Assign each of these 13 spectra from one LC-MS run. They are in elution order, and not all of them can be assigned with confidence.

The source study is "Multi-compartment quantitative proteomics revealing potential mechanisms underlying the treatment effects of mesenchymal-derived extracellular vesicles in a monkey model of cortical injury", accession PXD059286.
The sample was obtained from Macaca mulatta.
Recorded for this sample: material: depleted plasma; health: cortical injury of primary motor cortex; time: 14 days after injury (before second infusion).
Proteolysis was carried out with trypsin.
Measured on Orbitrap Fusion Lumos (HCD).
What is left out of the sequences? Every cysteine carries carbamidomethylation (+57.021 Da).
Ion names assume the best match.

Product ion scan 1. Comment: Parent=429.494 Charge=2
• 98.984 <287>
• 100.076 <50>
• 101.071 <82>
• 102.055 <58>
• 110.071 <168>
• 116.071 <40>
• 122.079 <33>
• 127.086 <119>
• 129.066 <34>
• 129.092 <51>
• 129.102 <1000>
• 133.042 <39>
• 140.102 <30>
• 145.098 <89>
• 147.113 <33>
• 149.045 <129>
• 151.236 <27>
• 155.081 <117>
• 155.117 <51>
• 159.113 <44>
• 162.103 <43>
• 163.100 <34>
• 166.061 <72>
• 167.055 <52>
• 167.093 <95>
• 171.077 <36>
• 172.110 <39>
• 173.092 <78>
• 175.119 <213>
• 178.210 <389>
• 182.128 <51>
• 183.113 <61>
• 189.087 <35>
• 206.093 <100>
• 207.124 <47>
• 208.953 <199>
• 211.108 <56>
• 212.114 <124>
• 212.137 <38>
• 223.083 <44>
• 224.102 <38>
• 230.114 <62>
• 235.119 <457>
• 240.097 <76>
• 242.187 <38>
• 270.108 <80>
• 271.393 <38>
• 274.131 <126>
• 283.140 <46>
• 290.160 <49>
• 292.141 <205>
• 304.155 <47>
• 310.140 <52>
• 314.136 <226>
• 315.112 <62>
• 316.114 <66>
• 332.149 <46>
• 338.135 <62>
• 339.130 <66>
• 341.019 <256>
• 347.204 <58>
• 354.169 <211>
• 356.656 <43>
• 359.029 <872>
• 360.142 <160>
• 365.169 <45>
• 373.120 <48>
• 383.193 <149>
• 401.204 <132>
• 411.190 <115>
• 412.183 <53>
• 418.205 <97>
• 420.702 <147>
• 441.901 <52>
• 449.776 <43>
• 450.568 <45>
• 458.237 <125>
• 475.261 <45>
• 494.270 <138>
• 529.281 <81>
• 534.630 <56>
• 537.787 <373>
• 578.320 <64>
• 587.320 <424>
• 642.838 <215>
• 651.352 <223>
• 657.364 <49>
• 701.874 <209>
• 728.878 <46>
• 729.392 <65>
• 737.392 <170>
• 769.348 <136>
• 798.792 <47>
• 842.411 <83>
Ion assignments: no assignments
Possible peptides: unidentified

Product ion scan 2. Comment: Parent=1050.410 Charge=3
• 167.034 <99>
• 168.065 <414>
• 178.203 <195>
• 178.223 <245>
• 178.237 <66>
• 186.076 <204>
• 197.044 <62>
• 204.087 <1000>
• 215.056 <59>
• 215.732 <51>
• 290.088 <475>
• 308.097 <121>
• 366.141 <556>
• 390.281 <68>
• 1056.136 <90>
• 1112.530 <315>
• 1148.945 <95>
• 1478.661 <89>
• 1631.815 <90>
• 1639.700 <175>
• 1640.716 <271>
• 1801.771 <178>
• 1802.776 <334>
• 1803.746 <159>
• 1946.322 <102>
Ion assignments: no assignments
Possible peptides: not identified

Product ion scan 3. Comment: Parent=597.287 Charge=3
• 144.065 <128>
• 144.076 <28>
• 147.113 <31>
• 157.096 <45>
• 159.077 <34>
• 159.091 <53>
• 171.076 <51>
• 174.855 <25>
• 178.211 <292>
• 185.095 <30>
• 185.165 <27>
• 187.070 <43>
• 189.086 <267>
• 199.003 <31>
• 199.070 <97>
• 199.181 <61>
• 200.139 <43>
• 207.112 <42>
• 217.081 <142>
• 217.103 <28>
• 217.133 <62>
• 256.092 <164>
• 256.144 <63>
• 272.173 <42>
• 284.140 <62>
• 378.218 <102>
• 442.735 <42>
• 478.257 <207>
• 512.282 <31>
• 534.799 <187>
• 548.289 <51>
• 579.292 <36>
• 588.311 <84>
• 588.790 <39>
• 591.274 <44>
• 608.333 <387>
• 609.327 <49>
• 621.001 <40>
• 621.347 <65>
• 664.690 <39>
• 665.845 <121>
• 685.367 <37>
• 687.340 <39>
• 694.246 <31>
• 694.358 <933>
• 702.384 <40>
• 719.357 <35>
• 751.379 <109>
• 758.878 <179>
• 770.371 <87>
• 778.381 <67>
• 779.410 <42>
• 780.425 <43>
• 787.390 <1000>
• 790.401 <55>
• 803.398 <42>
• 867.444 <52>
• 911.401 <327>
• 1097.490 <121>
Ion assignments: no assignments
Possible peptides: unidentified

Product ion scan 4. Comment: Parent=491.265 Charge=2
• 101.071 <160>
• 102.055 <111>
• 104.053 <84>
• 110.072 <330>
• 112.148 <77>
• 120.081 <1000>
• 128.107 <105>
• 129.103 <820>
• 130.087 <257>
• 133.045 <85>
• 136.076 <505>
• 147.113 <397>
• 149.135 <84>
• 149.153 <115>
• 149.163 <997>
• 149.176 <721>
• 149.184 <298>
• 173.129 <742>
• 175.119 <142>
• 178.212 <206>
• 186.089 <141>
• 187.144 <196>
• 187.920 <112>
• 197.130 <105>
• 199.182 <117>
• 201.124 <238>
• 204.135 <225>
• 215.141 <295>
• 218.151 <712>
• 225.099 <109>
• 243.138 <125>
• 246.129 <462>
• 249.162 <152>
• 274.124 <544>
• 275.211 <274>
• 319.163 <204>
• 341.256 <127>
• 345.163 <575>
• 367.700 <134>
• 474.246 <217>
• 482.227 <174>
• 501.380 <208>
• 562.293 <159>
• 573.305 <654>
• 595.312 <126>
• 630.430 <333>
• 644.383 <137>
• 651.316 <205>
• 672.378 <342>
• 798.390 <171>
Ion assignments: no assignments
Possible peptides: unidentified

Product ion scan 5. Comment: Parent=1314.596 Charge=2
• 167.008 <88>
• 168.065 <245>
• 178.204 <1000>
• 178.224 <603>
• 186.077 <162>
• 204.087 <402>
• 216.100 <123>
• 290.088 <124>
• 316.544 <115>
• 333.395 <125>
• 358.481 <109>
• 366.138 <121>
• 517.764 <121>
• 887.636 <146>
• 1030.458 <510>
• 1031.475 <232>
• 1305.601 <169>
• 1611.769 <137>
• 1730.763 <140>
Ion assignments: no assignments
Possible peptides: none found

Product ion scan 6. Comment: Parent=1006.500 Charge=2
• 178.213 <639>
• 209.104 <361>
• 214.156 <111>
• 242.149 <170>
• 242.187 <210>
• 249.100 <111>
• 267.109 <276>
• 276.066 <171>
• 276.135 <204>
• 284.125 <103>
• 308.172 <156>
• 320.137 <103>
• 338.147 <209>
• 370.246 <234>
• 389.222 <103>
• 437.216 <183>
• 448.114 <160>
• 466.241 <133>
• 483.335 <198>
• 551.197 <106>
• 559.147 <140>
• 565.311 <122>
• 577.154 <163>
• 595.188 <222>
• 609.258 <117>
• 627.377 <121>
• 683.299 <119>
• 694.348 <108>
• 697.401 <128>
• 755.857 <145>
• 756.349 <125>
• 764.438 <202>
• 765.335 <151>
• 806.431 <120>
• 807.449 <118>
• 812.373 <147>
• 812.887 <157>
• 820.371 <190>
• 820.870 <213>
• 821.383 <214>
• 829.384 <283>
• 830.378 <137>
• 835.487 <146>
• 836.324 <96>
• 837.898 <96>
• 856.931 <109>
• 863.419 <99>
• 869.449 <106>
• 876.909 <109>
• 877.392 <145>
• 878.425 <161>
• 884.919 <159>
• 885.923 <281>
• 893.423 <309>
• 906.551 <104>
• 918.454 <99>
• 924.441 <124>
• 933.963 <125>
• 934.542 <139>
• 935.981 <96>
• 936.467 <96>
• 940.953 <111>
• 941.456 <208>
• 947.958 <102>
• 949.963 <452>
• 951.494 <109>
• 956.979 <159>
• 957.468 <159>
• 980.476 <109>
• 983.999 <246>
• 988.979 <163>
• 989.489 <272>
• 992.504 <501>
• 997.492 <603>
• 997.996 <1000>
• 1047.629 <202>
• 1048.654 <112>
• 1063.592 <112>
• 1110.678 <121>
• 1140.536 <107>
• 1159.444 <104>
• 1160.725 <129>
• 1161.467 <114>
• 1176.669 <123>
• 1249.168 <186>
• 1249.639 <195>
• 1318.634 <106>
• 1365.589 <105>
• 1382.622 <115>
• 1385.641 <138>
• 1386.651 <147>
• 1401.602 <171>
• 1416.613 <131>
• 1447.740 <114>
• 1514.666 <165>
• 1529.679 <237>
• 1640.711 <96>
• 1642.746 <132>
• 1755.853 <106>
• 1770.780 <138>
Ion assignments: no assignments
Possible peptides: no peptide assigned

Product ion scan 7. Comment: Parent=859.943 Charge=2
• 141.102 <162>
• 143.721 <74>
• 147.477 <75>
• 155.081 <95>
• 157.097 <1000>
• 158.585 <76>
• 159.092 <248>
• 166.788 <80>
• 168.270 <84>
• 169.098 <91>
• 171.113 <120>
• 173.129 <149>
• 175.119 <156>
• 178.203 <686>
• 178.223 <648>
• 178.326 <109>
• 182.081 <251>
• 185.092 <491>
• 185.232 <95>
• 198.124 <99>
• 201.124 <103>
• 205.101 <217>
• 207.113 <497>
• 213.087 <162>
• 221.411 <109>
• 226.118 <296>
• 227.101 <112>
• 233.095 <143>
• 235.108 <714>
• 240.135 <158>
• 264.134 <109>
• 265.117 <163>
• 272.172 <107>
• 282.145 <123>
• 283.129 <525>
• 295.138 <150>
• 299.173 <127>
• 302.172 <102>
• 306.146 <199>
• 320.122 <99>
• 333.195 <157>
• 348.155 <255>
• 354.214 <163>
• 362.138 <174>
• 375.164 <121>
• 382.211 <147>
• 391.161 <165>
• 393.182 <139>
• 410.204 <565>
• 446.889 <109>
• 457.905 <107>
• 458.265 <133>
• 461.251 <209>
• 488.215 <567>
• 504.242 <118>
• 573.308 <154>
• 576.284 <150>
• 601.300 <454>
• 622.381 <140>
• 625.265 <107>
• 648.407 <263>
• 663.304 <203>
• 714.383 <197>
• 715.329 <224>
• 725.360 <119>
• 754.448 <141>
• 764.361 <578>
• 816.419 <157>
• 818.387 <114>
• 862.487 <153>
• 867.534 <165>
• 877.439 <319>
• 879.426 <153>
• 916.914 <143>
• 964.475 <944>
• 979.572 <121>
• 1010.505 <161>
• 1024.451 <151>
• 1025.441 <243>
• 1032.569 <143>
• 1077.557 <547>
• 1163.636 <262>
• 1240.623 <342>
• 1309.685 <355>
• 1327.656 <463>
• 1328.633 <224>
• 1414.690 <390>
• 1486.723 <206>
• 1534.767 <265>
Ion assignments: no assignments
Possible peptides: none found
Some peaks fit a peptide that may have been co-isolated: YAASSYLSLTSDQWK, 2+, precursor 860.41. Ions: b2+ 235.11, b3+ 306.15, y2+ 333.20, y3+ 461.25, y6+ 764.36, y7+ 877.44, y8+ 964.48, y9+ 1077.56, y10+ 1240.62, y11+ 1327.66, y12+ 1414.69

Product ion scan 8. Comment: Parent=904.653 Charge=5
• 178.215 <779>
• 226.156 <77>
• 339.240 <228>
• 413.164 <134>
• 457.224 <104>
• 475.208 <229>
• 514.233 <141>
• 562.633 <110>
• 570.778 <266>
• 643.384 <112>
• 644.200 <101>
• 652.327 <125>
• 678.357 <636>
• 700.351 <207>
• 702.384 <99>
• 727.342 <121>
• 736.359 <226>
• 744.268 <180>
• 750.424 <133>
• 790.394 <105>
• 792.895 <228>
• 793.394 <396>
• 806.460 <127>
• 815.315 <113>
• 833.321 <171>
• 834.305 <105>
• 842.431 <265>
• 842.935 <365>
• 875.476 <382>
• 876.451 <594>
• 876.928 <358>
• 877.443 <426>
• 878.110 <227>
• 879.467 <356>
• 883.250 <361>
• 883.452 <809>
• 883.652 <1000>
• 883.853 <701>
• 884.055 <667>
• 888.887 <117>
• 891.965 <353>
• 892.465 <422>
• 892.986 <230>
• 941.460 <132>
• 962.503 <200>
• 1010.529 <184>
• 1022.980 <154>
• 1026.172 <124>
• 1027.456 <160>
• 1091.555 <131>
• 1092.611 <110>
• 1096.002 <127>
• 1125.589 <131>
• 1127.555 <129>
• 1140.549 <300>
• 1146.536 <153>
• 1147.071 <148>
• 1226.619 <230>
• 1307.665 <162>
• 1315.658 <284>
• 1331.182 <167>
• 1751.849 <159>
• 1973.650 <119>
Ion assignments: no assignments
Possible peptides: unassigned

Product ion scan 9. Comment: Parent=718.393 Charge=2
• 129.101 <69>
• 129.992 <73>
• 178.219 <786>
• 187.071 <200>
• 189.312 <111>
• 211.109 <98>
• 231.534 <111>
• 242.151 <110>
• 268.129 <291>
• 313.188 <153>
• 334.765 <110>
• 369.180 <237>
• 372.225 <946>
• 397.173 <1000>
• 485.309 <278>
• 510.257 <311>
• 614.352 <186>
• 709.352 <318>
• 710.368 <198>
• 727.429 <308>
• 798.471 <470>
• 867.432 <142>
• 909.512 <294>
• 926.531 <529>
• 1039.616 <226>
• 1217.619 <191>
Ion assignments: no assignments
Possible peptides: none found

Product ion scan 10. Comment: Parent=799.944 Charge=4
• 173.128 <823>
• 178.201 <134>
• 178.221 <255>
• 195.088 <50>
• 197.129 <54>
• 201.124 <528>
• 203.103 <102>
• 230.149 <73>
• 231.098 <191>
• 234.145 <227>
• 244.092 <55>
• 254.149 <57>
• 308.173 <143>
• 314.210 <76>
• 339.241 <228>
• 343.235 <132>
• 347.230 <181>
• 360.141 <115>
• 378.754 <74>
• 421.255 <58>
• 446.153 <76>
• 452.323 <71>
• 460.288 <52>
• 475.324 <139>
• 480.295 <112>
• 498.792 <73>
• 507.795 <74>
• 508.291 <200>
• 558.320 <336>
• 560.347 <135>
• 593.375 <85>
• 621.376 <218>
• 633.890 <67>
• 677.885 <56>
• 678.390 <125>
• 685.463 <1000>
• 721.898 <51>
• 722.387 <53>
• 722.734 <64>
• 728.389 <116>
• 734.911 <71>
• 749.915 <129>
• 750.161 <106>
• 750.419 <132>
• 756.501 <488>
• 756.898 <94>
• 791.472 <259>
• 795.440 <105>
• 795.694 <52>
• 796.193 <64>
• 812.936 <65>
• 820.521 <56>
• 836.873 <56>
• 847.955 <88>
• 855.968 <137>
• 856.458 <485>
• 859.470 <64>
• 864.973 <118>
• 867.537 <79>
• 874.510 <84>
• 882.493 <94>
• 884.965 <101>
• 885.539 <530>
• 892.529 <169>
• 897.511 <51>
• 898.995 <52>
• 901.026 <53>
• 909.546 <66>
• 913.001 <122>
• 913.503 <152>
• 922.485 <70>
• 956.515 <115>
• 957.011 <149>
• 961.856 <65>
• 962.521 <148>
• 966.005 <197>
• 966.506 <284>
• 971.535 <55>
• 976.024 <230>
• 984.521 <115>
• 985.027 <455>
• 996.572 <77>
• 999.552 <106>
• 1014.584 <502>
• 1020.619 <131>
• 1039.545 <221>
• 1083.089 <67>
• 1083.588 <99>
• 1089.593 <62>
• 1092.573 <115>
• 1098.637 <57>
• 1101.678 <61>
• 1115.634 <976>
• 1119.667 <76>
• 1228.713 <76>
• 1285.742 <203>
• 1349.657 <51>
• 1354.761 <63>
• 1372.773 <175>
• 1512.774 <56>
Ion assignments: no assignments
Possible peptides: unassigned

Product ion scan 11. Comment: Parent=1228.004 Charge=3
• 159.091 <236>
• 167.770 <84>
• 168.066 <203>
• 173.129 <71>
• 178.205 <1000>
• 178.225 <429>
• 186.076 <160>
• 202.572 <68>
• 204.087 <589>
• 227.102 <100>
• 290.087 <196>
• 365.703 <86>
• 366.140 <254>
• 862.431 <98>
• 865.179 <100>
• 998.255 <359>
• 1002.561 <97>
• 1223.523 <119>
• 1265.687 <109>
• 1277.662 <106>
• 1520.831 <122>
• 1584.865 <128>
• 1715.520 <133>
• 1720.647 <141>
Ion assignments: no assignments
Possible peptides: no confident match

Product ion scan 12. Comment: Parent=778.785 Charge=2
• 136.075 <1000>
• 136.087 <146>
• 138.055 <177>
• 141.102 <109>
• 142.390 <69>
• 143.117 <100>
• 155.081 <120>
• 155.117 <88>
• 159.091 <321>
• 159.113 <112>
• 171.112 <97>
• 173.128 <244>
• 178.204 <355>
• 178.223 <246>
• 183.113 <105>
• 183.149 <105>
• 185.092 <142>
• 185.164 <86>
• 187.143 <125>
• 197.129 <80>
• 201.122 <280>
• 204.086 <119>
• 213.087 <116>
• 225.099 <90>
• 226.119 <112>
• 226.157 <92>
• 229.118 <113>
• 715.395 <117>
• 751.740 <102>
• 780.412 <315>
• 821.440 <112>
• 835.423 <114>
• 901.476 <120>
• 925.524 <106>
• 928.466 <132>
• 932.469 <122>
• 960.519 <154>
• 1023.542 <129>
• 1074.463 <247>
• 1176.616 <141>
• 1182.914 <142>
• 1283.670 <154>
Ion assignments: no assignments
Possible peptides: not identified

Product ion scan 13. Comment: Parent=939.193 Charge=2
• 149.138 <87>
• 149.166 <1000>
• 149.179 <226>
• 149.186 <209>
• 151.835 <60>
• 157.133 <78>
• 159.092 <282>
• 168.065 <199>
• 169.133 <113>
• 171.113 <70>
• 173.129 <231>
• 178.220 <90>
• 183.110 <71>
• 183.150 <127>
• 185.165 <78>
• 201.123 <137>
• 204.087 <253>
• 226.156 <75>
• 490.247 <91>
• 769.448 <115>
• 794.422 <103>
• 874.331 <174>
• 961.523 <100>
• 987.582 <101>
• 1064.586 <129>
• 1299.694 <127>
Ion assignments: no assignments
Possible peptides: no confident match